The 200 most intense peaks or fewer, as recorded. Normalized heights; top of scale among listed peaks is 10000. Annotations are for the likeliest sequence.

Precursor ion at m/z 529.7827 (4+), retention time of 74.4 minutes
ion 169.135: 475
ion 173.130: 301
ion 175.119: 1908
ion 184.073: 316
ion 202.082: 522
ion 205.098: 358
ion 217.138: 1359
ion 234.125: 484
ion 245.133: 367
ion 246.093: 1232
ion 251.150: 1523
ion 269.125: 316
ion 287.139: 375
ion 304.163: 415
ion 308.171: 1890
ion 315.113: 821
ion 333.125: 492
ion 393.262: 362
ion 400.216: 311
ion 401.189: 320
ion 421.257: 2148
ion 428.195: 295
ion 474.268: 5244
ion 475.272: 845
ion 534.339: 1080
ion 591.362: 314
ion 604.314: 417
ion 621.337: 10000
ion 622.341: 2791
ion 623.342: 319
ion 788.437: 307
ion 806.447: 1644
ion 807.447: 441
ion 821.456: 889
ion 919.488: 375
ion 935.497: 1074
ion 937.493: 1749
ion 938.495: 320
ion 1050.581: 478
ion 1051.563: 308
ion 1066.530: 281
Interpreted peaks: 175.119 = y1; 304.163 = y2; 474.268 = y4; 621.337 = y5; 821.456 = y7; 935.497 = y8; 1066.530 = y9; 251.150 = b2; 308.171 = b3; 421.257 = b4; 534.339 = b5; 591.362 = b6; 806.447 = b8; 937.493 = b9; 1050.581 = b10; 287.139 = y2-NH3; 400.216 = y3-NH3; 604.314 = y5-NH3; 788.437 = b8-H2O; 919.488 = b9-H2O; 393.262 = a4; 184.073 = internal NS-H2O; 202.082 = internal NS; 205.098 = internal FG; 217.138 = internal MI-CO; 245.133 = internal MI; 246.093 = internal NM; 315.113 = internal MNS-H2O; 333.125 = internal MNS; 475.272 = y4 M+1; 622.341 = y5 M+1; 623.342 = y5 M+2; 807.447 = b8 M+1; 938.495 = b9 M+1
What it could be:
- LHGLIGTNMIMNSIFGLER: secure
Precursor mass error: +2.3 ppm
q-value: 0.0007
Protein: Cyclic di-AMP receptor B (darB, O31698)
Species: Bacillus subtilis
Precursor neutral mass: 2115.102 Da
Order taken from the database: L1-H2, T7-N8, S13-I14, G16-L17

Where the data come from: The biological material was derived from Bacillus subtilis subsp. subtilis str. 168. Recorded for this sample: strain: 168; material: affinity pull-down eluate; extract: SDS-PAGE gel band, in-gel trypsin digest. Cleaved with trypsin. Fragmentation was done with HCD.